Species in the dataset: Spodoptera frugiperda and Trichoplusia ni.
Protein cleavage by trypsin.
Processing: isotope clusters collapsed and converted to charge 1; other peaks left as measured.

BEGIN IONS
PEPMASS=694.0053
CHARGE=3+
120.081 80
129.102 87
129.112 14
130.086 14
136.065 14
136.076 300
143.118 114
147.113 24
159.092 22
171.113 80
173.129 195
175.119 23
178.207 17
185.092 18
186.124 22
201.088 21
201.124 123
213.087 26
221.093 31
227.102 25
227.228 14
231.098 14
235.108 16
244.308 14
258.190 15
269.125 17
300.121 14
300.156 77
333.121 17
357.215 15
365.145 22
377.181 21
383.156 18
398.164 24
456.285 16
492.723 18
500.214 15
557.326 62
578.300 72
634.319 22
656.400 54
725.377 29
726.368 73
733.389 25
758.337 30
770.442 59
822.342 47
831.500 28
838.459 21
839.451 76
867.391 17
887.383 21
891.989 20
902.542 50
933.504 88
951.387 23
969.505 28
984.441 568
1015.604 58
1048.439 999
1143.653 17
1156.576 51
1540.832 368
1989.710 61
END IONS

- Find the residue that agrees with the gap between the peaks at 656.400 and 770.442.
  For a gap of 114.042, the match is asparagine (N), with residue mass 114.043.

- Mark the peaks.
  * 136.076 = immonium Y
* 143.118 = int(GL-CO)
* 171.113 = int(GL)
* 173.129 = a2
* 175.119 = y1
* 201.124 = b2
* 227.102 = int(PE)
* 357.215 = int(VSGL)
* 377.181 = int(VNY)
* 557.326 = b6
* 656.400 = b7
* 770.442 = b8
* 822.342 = y6
* 887.383 = y7-CH4SO
* 933.504 = b9
* 951.387 = y7
* 984.441 = y8-CH4SO
* 1048.439 = y8

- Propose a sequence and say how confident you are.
  1) TVVSGLVNYVPEEEM(ox)QNR	high

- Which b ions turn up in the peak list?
  b2, b6, b7, b8 and b9.

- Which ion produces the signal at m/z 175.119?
  m/z: 175.119 | Ion: y1 | Description: the last residue (R), charge 1+

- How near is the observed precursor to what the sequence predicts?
  The calculated m/z equals 694.0054; accordingly, the error equals -0.1 ppm.

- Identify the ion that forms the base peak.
  m/z 1048.439 is identified as y8, representing the last 8 residues (PEEEMQNR), charge 1+.